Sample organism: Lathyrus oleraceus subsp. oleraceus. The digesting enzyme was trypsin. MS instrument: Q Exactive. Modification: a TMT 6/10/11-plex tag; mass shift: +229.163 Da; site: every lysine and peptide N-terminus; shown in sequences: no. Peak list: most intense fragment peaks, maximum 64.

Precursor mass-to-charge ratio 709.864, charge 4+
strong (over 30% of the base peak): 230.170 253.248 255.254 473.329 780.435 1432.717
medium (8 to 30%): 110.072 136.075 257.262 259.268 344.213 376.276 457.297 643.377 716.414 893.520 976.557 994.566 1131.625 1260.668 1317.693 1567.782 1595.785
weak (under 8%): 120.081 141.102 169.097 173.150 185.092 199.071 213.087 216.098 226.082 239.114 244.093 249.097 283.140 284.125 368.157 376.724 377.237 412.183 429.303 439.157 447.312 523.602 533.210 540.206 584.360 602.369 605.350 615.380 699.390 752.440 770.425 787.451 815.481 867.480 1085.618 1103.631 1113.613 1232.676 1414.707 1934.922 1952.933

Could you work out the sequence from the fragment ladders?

The precursor is at m/z 709.864, its charge is 4+, and its neutral mass is 2835.427 Da.

y series from the C-terminal end, starting value H2O + H+ (19.018):
y1 376.276: +357.258 = K(+229.16)
y2 473.329: +97.053 = P
y3 602.369: +129.040 = E
y4 716.414: +114.045 = N
y5 787.451: +71.037 = A
MH+ exceeds the last y ion by 2048.98, corresponding to a gap that this step does not resolve

Take a proton (1.007) as the start and read the b series from the N-terminus:
b1 344.213: +343.206 = N with the terminal +229.16
b2 457.297: +113.084 = L/I
b3 643.377: +186.080 = W
b4 780.435: +137.058 = H
b5 893.520: +113.085 = L/I
b6 994.566: +101.046 = T
b7 1131.625: +137.059 = H
b8 1260.668: +129.043 = E
b9 1317.693: +57.025 = G
b10 1432.717: +115.024 = D
b11 1595.785: +163.068 = Y
b? 1952.933: +357.148 = a gap that this step does not resolve

Between the cleavages of b 1952.933 and y 787.451, by the precursor mass: 97.06 = P

The steps fix NLWHLTHEGDY<gap 357.148>PANEPK, where a mass stands for residues that they leave open. L stands for leucine or isoleucine, which have the same mass.

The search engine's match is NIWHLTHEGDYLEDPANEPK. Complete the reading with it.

357.148 = LED (calculated 357.154)
Total: 2835.423 Da calculated, 2835.427 Da from the precursor.

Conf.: confident, 99%
Identified fragments:
* 473.33 = y2
* 1432.72 = b10
* 780.44 = b4
* 230.17 = intact tag
* 376.28 = y1
* 643.38 = b3
* 893.52 = b5
* 1567.78 = a11
* 110.07 = imm. H
* 457.30 = b2
* 1595.79 = b11
* 1260.67 = b8
* 994.57 = b6
* 344.21 = b1
* 976.56 = b6-H2O
* 136.08 = imm. Y
* 1131.63 = b7
* 716.41 = y4
* 1317.69 = b9
* 752.44 = a4
* 1103.63 = a7
* 1414.71 = b10-H2O
* 584.36 = y3-H2O
* 439.16 = int. HEGD
* 429.30 = a2
* 141.10 = int. PA-CO
* 283.14 = int. PAN
* 169.10 = int. PA
* 239.11 = int. TH
* 1952.93 = b14
* 244.09 = int. NE
* 1113.61 = b7-H2O
* 226.08 = int. NE-H2O
* 867.48 = y6-NH3
* 699.39 = y4-NH3
* 1934.92 = b14-H2O
* 770.43 = y5-NH3
* 602.37 = y3
* 185.09 = int. DP-CO
* 412.18 = int. PANE
* 787.45 = y5
* 368.16 = int. THE
* 216.10 = int. NE-CO
* 213.09 = int. DP
* 284.13 = int. DPA
* 1232.68 = a8
* 615.38 = a3